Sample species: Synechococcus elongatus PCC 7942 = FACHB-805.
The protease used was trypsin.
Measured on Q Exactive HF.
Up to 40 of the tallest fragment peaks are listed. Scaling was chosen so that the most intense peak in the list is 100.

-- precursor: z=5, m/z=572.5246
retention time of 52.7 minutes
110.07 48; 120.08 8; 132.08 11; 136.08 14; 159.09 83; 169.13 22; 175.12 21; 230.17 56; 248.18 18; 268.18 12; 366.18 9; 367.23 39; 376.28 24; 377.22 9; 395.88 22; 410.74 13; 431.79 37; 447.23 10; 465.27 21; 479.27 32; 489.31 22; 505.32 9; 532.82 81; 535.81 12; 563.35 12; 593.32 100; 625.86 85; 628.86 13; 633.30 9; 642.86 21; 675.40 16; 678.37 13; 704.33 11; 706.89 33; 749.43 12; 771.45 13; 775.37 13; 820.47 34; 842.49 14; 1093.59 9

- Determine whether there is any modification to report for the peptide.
  Yes; a TMT 6/10/11-plex tag on the N-terminus, a TMT 6/10/11-plex tag on K17 and a TMT 6/10/11-plex tag on K19.

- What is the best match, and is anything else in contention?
  #1 [TMT6plex]-HPVWAHLDVAGPVWSDK[TMT6plex]EK[TMT6plex] | 99%

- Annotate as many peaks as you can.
  593.32 (b8^2+), 625.86 (y6^2+), 159.09 (imm. W), 532.82 (y5^2+), 230.17 (intact tag), 110.07 (imm. H), 367.23 (b1), 431.79 (y3^2+), 820.47 (b5), 706.89 (b11^2+), 479.27 (b6^2+), 376.28 (y1), 395.88 (b8^3+), 489.31 (y4^2+), 642.86 (b9^2+), 675.40 (y7^2+), 410.74 (b5^2+), 678.37 (b10^2+), 563.35 (b3), 535.81 (b7^2+), 749.43 (b4), 366.18 (int. HLD), 505.32 (y2)
Looks chimeric with: [TMT6plex]-TPLTEAVAAADSQGR (3+, m/z 572.64): 175.12 (y1), 447.23 (y4), 633.30 (y6), 704.33 (y7), 771.45 (b5), 775.37 (y8), 842.49 (b6)